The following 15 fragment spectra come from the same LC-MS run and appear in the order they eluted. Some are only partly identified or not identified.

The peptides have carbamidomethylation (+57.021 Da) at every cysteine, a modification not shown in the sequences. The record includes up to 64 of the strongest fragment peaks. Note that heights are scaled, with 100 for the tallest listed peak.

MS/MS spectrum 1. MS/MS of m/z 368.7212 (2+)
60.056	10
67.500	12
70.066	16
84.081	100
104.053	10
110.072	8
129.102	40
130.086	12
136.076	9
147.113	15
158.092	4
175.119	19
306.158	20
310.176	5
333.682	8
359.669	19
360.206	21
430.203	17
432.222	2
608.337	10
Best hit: KYGIAGK
ID confidence: medium, 65%
Could also be: something else (very low, 35%)
Measured neutral mass: 735.428 Da
Matched peaks:
60.056	10	n/a
67.500	12	n/a
70.066	16	n/a
84.081	100	immonium K-NH3
104.053	10	n/a
110.072	8	n/a
129.102	40	y1-H2O
130.086	12	y1-NH3
136.076	9	immonium Y
147.113	15	y1
158.092	4	n/a
175.119	19	n/a
306.158	20	n/a
310.176	5	n/a
333.682	8	n/a
359.669	19	n/a
360.206	21	parent-NH3++
430.203	17	n/a
432.222	2	n/a
608.337	10	y6

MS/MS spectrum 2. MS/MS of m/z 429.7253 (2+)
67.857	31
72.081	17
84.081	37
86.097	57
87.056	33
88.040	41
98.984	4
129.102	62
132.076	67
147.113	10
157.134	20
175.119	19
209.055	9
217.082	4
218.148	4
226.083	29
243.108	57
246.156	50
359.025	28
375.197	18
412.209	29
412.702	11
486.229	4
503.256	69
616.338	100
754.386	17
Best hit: NQLQEAR
ID confidence: fairly high, 95%
PTMs: none
Chemical formula: C34H59N13O13
Share of listed intensity explained: 53%
Backbone bonds with an ion: 5 of 6
Measured neutral mass: 857.436 Da
Matched peaks:
67.857	31	n/a
72.081	17	n/a
84.081	37	n/a
86.097	57	immonium L/I
87.056	33	a1
88.040	41	n/a
98.984	4	n/a
129.102	62	n/a
132.076	67	n/a
147.113	10	n/a
157.134	20	n/a
175.119	19	y1
209.055	9	n/a
217.082	4	n/a
218.148	4	n/a
226.083	29	b2-NH3
243.108	57	b2
246.156	50	y2
359.025	28	n/a
375.197	18	y3
412.209	29	n/a
412.702	11	n/a
486.229	4	y4-NH3
503.256	69	y4
616.338	100	y5
754.386	17	n/a

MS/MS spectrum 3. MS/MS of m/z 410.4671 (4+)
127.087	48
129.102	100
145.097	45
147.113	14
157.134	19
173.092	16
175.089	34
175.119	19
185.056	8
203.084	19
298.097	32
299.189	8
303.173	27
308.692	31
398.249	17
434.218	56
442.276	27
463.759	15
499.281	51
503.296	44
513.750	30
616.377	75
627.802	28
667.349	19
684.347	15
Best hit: unidentified
Measured neutral mass: 1637.839 Da

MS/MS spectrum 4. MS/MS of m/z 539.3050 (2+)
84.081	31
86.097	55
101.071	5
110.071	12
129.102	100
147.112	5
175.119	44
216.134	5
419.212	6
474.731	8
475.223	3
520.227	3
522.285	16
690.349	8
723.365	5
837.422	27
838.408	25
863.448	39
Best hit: unknown
Measured neutral mass: 1076.595 Da

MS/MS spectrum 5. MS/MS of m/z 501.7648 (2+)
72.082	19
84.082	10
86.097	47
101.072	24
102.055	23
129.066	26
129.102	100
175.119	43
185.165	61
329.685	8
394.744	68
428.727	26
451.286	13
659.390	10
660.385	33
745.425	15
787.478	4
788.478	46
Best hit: unidentified
Measured neutral mass: 1001.515 Da

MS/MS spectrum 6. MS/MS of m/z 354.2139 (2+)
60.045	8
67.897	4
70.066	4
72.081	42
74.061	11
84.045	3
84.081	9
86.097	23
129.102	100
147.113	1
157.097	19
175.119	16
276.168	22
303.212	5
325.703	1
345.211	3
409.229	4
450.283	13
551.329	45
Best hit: no peptide assigned
Measured neutral mass: 706.413 Da

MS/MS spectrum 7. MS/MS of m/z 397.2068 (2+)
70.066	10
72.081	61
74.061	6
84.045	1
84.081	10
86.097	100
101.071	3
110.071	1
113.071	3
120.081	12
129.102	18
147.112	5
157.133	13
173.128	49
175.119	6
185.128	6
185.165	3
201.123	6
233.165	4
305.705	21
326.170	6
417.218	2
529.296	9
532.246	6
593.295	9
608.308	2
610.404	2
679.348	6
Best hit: no peptide assigned
Measured neutral mass: 792.399 Da

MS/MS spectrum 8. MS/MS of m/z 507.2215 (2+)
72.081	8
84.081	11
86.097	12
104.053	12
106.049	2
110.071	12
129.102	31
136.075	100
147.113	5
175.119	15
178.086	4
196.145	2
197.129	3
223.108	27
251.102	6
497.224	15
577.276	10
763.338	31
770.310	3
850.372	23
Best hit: YSGECIER
ID confidence: fairly high, 85%
Could also be: something else (very low, 15%)
PTMs: only the fixed ones
Chemical formula: C41H64N12O16S
Share of listed intensity explained: 68%
Backbone bonds with an ion: 4 of 7
Measured neutral mass: 1012.428 Da
Matched peaks:
72.081	8	n/a
84.081	11	n/a
86.097	12	immonium L/I
104.053	12	n/a
106.049	2	n/a
110.071	12	n/a
129.102	31	n/a
136.075	100	immonium Y
147.113	5	n/a
175.119	15	y1
178.086	4	n/a
196.145	2	n/a
197.129	3	n/a
223.108	27	a2
251.102	6	b2
497.224	15	n/a
577.276	10	y4
763.338	31	y6
770.310	3	n/a
850.372	23	y7

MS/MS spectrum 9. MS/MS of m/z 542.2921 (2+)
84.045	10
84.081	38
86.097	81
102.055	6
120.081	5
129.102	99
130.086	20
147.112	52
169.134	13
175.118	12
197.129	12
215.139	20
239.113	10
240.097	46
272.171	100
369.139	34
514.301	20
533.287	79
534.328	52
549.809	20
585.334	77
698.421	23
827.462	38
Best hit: QQEIALEPR
ID confidence: low, 50%
Could also be: QQELALEPR (low, 50%)
The sequence fits with Ile and with Leu.
Measured neutral mass: 1082.570 Da
Matched peaks under the best match:
84.045	10	immonium E-H2O
84.081	38	n/a
86.097	81	immonium L/I
102.055	6	immonium E
120.081	5	n/a
129.102	99	n/a
130.086	20	n/a
147.112	52	n/a
169.134	13	n/a
175.118	12	y1
197.129	12	n/a
215.139	20	n/a
239.113	10	b2-H2O
240.097	46	b2-NH3
272.171	100	y2
369.139	34	b3-NH3
514.301	20	y4
533.287	79	parent-H2O++
534.328	52	n/a
549.809	20	n/a
585.334	77	y5
698.421	23	y6
827.462	38	y7

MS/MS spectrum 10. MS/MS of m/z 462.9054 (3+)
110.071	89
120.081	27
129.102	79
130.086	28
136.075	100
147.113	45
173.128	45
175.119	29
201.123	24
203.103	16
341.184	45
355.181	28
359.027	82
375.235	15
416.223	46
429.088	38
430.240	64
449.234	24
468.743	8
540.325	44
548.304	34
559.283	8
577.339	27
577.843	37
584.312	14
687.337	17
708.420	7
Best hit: YGPSVPVQEPTGR
ID confidence: fairly high, 90%
PTMs: none
Chemical formula: C61H95N17O20
Share of listed intensity explained: 26%
Backbone bonds with an ion: 4 of 12
Measured neutral mass: 1385.694 Da
Matched peaks:
110.071	89	n/a
120.081	27	n/a
129.102	79	n/a
130.086	28	n/a
136.075	100	immonium Y
147.113	45	n/a
173.128	45	n/a
175.119	29	y1
201.123	24	n/a
203.103	16	n/a
341.184	45	GPSV internal
355.181	28	n/a
359.027	82	n/a
375.235	15	n/a
416.223	46	n/a
429.088	38	n/a
430.240	64	y4
449.234	24	n/a
468.743	8	n/a
540.325	44	n/a
548.304	34	n/a
559.283	8	y5
577.339	27	n/a
577.843	37	n/a
584.312	14	n/a
687.337	17	y6
708.420	7	n/a

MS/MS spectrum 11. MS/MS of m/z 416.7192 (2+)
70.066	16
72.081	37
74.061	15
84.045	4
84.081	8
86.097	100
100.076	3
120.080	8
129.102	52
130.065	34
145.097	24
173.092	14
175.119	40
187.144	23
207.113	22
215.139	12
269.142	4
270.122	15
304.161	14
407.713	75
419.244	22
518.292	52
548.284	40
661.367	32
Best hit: unassigned
Measured neutral mass: 831.424 Da

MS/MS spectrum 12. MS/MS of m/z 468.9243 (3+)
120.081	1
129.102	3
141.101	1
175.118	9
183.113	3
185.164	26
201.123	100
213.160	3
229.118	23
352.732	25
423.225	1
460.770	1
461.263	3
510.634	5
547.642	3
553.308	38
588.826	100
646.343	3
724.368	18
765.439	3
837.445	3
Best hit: DLAGQTDLLFRR
ID confidence: fairly high, 90%
PTMs: none
Chemical formula: C61H101N19O19
Share of listed intensity explained: 80%
Backbone bonds with an ion: 5 of 11
Measured neutral mass: 1403.751 Da
Matched peaks:
120.081	1	immonium F
129.102	3	n/a
141.101	1	n/a
175.118	9	y1
183.113	3	n/a
185.164	26	n/a
201.123	100	a2
213.160	3	n/a
229.118	23	b2
352.732	25	y5++
423.225	1	n/a
460.770	1	y7++
461.263	3	y3-NH3
510.634	5	n/a
547.642	3	n/a
553.308	38	y9++
588.826	100	y10++
646.343	3	n/a
724.368	18	n/a
765.439	3	n/a
837.445	3	n/a

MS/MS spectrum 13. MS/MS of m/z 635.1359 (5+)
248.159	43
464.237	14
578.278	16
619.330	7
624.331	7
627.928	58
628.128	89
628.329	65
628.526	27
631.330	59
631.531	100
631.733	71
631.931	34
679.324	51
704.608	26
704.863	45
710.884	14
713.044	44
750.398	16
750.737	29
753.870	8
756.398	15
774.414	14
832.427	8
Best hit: not identified
Measured neutral mass: 3170.643 Da

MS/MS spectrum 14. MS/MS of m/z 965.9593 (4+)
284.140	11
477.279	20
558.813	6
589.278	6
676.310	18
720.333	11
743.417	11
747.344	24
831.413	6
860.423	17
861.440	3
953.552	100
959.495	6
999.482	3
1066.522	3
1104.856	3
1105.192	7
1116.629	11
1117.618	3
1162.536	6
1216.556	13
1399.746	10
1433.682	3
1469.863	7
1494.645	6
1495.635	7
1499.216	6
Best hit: not identified
Measured neutral mass: 3859.808 Da

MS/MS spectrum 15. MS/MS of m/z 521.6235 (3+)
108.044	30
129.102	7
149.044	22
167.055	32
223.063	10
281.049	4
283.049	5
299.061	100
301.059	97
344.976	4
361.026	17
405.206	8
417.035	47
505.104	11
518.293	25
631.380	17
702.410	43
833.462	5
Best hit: unidentified
Measured neutral mass: 1561.849 Da

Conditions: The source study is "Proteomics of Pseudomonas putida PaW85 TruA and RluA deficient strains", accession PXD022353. Species sampled: Pseudomonas putida KT2440. Recorded for this sample: strain: PaW85 (KT2440 isogenic); material: whole cells; genotype: wild type; medium: M9 glucose + casamino acids; time: mid-log phase. The protease here was trypsin. Tandem mass spectra were obtained on LTQ Orbitrap XL.